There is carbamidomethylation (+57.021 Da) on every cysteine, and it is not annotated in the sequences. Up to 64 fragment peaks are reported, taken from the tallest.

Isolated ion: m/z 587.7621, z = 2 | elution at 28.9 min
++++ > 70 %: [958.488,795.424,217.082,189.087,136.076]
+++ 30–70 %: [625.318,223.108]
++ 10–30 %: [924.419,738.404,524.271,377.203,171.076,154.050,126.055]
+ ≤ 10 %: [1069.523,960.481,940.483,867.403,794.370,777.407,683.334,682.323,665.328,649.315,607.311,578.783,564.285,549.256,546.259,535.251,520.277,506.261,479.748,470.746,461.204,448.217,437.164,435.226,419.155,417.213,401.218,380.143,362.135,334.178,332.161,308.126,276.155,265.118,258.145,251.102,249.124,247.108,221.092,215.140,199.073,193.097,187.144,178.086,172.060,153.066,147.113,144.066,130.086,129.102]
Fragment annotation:
mz,ion
129.102,y1-H2O
130.086,y1-NH3
136.076,Imm-Y
147.113,y1
223.108,a2
251.102,b2
308.126,b3
448.217,y3
535.251,y4
682.323,y5
867.403,y7
924.419,y8
First choice: SYGANFSWDK 99%
PTMs: none | Elemental formula: C54H71N13O17 | Calculated monoisotopic mass: 1173.5091 Da | Mass error: +0.5 ppm | Backbone bonds with an ion: 6 of 9 | Order taken from the database: S1-Y2, A4-N5, W8-D9
Further peaks fit a co-eluting peptide: SEYGLTFTEK, charge 2, m/z 587.78; its peaks: b2 217.082, y2 276.155, y3 377.203, b3 380.143, b4 437.164, y4 524.271, y5 625.318, y6 738.404, y7 795.424, y8 958.488

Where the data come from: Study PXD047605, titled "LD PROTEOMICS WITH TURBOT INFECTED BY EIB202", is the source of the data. This one is from Scophthalmus maximus. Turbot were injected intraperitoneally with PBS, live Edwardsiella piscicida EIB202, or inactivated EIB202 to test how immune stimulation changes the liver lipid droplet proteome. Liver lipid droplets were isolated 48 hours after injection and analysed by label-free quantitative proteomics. Sample conditions: material: liver lipid droplets; time: 48 hours post-injection; treatment: PBS injection (control). Protease: trypsin. Fragment spectra were generated by HCD and measured on Q Exactive HF.